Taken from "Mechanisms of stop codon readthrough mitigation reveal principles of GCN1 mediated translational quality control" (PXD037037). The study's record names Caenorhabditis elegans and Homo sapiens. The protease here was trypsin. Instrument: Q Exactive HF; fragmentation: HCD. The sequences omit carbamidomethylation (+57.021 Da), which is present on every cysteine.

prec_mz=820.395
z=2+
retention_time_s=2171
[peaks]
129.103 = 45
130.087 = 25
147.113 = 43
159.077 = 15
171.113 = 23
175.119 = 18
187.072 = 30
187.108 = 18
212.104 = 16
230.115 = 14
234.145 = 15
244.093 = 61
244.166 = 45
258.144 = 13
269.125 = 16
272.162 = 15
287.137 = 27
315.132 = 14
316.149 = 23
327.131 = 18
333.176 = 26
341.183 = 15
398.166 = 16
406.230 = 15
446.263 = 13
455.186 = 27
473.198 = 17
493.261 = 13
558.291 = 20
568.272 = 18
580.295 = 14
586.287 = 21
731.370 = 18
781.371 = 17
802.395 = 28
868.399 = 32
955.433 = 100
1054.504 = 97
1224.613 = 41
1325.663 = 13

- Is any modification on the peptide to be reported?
  No, none.

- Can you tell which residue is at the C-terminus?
  Residue: lysine (K).

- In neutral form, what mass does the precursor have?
  Subtract 1.00728 from the m/z and multiply the result by 2: 1638.775 Da.

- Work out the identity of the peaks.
  147.113 y1+, 234.145 y2+, 406.230 y4+, 493.261 y5+, 580.295 y6+, 781.371 y8+, 868.399 y9+, 955.433 y10+, 1054.504 y11+, 1224.613 y13+, 1325.663 y14+, 187.072 b2+, 244.093 b3+, 315.132 b4+, 473.198 b6+, 586.287 b7+, 129.103 y1-H2O+, 130.087 y1-NH3+, 398.166 b5-H2O+, 455.186 b6-H2O+, 568.272 b7-H2O+, 159.077 a2+, 287.137 a4+, 558.291 a7+, 171.113 internal-GI, 187.108 internal-VS, 212.104 internal-GAT-H2O, 230.115 internal-GAT, 272.162 internal-TGI

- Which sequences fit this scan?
  * ADGATGIVSSSNSSTASK [secure]

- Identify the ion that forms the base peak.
  The ion at m/z 955.433 is y10+, corresponding to the last 10 residues (SSSNSSTASK), charge 1+.

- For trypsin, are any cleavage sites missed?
  The peptide contains none.

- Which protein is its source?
  Calcium/calmodulin-dependent protein kinase type II (unc-43, O62305, Caenorhabditis elegans), residues 561 to 578.

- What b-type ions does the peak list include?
  b2, b3, b4, b6 and b7.